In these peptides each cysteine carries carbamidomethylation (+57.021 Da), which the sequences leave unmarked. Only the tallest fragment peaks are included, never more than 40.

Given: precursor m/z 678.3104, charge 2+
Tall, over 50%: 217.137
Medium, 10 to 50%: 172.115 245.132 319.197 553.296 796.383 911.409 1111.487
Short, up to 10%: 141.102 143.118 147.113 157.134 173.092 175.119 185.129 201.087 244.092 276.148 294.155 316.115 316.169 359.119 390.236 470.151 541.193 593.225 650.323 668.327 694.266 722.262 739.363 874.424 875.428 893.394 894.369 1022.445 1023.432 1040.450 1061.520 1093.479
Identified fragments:
147.113  y1 +K
319.197  y3 +TA
390.236  y4 +A
553.296  y5 +Y
668.327  y6 +D
739.363  y7 +A
796.383  y8 +G
911.409  y9 +D
1040.450  y10 +E
1111.487  y11 +A
245.132  b2 +MI
316.169  b3 +A
650.323  y6-H2O
893.394  y9-H2O
1022.445  y10-H2O
1023.432  y10-NH3
1093.479  y11-H2O
217.137  a2
157.134  internal-IA-CO
173.092  internal-AT
185.129  internal-IA
201.087  internal-AE
244.092  internal-DGA
316.115  internal-AED
359.119  internal-DGAD
Interpretation: MIAEDGADYATAK 99%
Molecular formula: C57H90N14O22S | Calculated mass: 1354.6075 Da | Explained intensity: 80% | From protein: UDP-N-acetylmuramate--alanine ligase (Rmet_3061, Q1LIU3)

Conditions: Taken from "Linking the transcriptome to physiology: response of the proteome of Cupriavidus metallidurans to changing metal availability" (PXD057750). Source species: Cupriavidus metallidurans CH34. Sample details: medium: Tris-buffered mineral salt medium with sodium gluconate. Proteolysis was carried out with trypsin. Data were collected with HCD fragmentation on Orbitrap Exploris 480.